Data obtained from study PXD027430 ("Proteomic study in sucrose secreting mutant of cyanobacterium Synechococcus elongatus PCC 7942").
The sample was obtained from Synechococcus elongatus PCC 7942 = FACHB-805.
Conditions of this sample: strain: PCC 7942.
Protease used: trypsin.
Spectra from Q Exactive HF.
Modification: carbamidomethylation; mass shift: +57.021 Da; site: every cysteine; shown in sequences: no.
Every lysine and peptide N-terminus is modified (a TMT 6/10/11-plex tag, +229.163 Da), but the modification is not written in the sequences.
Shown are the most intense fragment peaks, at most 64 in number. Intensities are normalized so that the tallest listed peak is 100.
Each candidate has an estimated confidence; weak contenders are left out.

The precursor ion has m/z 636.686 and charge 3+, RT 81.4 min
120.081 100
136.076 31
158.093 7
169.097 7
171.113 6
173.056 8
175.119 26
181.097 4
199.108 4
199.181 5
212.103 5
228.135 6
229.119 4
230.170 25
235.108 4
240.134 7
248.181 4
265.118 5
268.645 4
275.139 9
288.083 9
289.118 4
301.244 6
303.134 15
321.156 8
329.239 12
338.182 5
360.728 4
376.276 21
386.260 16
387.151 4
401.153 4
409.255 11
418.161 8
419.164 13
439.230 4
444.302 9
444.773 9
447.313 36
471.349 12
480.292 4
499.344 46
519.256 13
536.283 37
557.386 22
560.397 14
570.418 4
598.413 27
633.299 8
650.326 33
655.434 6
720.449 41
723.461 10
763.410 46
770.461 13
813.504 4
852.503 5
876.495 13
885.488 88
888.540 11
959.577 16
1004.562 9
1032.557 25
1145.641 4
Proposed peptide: VGLVGDDFIINPTYR
Match probability: 0.99
Modified residues: only the fixed ones; Elemental formula: C85[13C]4H139N20[15N]O25; Monoisotopic mass: 1907.0356 Da; Share of listed intensity explained: 69%; Backbone bonds with an ion: 14 of 14; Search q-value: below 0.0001; Neutral mass: 1907.036 Da; Order taken from the database: none
Annotated peaks:
m/z 120.08: imm F
m/z 136.08: imm Y
m/z 158.09: y1-NH3
m/z 171.11: internal GL
m/z 173.06: internal GD
m/z 175.12: y1
m/z 181.10: internal PT-H2O
m/z 199.11: internal PT
m/z 212.10: internal NP
m/z 228.14: internal IN
m/z 230.17: intact tag
m/z 265.12: internal TY
m/z 268.65: y4(2+)
m/z 288.08: internal GDD
m/z 301.24: a1
m/z 321.16: y2-NH3
m/z 329.24: b1
m/z 338.18: y2
m/z 386.26: b2
m/z 387.15: internal VGDD
m/z 439.23: y3
m/z 471.35: a3
m/z 499.34: b3
m/z 519.26: y4-NH3
m/z 536.28: y4
m/z 570.42: a4
m/z 598.41: b4
m/z 633.30: y5-NH3
m/z 650.33: y5
m/z 655.43: b5
m/z 763.41: y6
m/z 770.46: b6
m/z 876.50: y7
m/z 885.49: b7
m/z 1004.56: a8
m/z 1032.56: b8
m/z 1145.64: b9
Another precursor seems to contribute: TIIYPAAVEYLAK (3+), giving y1 376.28, b2 444.30, y2 447.31, b3 557.39, y3 560.40, b4 720.45, y4 723.46, y5 852.50, b6 888.54, b7 959.58